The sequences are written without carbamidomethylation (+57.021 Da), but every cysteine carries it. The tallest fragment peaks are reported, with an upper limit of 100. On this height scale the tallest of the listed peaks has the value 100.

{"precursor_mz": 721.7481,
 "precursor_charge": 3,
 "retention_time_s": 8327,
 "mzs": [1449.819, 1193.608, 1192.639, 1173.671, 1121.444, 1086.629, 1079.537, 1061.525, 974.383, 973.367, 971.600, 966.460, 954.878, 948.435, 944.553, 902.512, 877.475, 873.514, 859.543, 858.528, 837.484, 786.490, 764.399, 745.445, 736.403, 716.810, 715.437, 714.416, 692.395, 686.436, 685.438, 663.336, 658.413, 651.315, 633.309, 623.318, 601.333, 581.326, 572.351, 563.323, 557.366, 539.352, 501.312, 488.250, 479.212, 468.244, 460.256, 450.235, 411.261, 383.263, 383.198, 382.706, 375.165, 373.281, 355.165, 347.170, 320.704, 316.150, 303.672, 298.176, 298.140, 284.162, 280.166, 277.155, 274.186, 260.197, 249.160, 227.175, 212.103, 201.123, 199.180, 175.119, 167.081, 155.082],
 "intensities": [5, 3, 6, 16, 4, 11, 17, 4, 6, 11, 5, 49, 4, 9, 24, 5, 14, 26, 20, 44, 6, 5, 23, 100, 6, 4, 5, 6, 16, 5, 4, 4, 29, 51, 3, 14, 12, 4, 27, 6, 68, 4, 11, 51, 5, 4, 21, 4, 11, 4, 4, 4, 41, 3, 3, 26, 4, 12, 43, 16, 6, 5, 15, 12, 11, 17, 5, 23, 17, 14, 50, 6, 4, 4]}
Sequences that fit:
#1 ILPGGYIYLSDLLSTPSILK	99%
PTMs: none | Formula: C103H167N21O29 | Theoretical neutral mass: 2162.2239 Da | Error: -0.6 ppm | Matched intensity: 55% | Backbone bonds with an ion: 12 of 19 | From protein: Pur operon repressor (purR, A0AAX1K0C5) | Location: 97-116 | Precursor neutral mass: 2162.222 Da | Residues the ladder does not order: P3-Y6, D11-L12, P16-S17, L19-K20
Fragment ions: {"y2": 260.197, "y3": 373.281, "y5": 557.366, "y6": 658.413, "y7": 745.445, "y8": 858.528, "y10": 1086.629, "y11": 1173.671, "y13": 1449.819, "b2": 227.175, "b6": 601.333, "b7": 714.416, "b8": 877.475, "y5-18": 539.352, "y6-18^2+": 320.704, "a2": 199.180, "int PGG": 212.103, "int PSI-18": 280.166, "int LSD-18": 298.140, "int PSI": 298.176, "int LSD": 316.150, "int PGGY": 375.165, "int PSIL": 411.261, "int YLSD": 479.212, "int PGGYI": 488.250, "int PGGYIY": 651.315}
Further peaks fit a co-eluting peptide: ADDEQDEAVFVASTIANIVR, charge 3, m/z 721.69; its peaks: y1 175.119, y2 274.186, y4 501.312, y5 572.351, y6 685.438, y8 873.514, y9 944.553, b9 973.367

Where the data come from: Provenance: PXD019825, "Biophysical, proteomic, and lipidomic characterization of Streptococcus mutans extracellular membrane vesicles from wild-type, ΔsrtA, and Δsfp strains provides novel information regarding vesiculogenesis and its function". The sample material stems from Streptococcus mutans serotype C. Experimental condition: material: cytoplasmic membrane; medium: Terleckyj defined medium; genotype: wild type. enzyme=trypsin. The instrument in this experiment was Q Exactive HF.